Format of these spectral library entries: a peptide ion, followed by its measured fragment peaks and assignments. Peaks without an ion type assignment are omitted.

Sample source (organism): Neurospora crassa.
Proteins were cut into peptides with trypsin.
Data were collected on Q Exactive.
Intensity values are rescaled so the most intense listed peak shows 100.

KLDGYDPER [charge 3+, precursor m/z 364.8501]
m/z = 101.11 int = 5 id = a1; m/z = 102.06 int = 26 id = imm. E; m/z = 112.09 int = 7 id = imm. R-NH3; m/z = 136.08 int = 100 id = imm. Y; m/z = 158.09 int = 11 id = y1-NH3
m/z = 175.12 int = 70 id = y1; m/z = 199.11 int = 3 id = b4-NH3++; m/z = 201.11 int = 12 id = y3++; m/z = 214.19 int = 2 id = a2; m/z = 224.18 int = 2 id = b2-H2O
m/z = 286.15 int = 3 id = y2-H2O; m/z = 304.16 int = 18 id = y2; m/z = 340.15 int = 3 id = y5++; m/z = 384.19 int = 2 id = y3-NH3; m/z = 401.21 int = 32 id = y3
m/z = 414.23 int = 8 id = b4
Confidence: strong